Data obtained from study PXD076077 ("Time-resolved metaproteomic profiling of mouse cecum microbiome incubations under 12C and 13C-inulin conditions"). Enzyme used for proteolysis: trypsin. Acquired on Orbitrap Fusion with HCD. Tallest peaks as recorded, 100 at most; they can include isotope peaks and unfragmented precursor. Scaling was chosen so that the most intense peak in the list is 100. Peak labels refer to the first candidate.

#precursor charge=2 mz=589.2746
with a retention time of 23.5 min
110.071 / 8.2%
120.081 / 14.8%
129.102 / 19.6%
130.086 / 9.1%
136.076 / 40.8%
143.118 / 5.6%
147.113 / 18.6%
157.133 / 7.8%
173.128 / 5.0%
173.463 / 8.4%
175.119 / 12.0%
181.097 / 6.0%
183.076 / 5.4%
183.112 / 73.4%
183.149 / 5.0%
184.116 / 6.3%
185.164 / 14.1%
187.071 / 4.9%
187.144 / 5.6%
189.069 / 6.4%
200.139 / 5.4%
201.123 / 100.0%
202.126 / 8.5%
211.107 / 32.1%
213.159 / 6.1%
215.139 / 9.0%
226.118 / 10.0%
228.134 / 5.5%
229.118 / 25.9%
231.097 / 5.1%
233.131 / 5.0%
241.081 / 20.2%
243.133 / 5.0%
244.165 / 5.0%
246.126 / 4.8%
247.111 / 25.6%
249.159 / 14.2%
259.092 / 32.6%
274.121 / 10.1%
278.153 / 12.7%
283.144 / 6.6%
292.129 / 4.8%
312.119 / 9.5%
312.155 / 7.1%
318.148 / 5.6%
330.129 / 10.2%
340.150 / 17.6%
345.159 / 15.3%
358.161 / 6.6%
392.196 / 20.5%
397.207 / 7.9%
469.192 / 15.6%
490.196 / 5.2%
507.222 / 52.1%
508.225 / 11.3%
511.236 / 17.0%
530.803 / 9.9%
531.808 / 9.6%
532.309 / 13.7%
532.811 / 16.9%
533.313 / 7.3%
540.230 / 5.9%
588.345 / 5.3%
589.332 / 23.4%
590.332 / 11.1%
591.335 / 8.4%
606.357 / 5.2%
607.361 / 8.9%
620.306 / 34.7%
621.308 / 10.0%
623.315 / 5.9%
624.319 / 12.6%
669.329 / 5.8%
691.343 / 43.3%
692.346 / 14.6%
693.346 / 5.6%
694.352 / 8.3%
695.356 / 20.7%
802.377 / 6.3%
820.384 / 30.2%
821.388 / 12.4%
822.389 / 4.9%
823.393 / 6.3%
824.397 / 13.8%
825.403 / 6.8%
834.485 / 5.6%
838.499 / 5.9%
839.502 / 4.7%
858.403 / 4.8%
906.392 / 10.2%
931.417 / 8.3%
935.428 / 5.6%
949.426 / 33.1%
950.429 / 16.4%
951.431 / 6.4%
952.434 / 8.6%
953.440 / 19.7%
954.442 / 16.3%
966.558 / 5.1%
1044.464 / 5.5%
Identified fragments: 147.113 -> y1 +K | 278.153 -> y2 +M | 392.196 -> y3 +N | 507.222 -> y4 +D | 620.306 -> y5 +I | 691.343 -> y6 +A | 820.384 -> y7 +E | 949.426 -> y8 +E | 229.118 -> b2 +EV | 358.161 -> b3 +E | 129.102 -> y1-H2O | 130.086 -> y1-NH3 | 490.196 -> y4-NH3 | 802.377 -> y7-H2O | 931.417 -> y8-H2O | 211.107 -> b2-H2O | 340.150 -> b3-H2O | 469.192 -> b4-H2O | 540.230 -> b5-H2O | 201.123 -> a2 | 312.119 -> int(EEA-H2O) | 330.129 -> int(EEA) | 202.126 -> a2 13C | 508.225 -> y4 13C | 621.308 -> y5 13C | 692.346 -> y6 13C | 693.346 -> y6 13C2 | 821.388 -> y7 13C | 822.389 -> y7 13C2 | 950.429 -> y8 13C | 951.431 -> y8 13C2
Interpretation: EVEEAIDNMK [99%]
Modifications: none
Elemental formula: C48H80N12O20S
Theoretical neutral mass: 1176.5333 Da
Precursor error: +1.2 ppm
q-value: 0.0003
Neutral mass: 1176.535 Da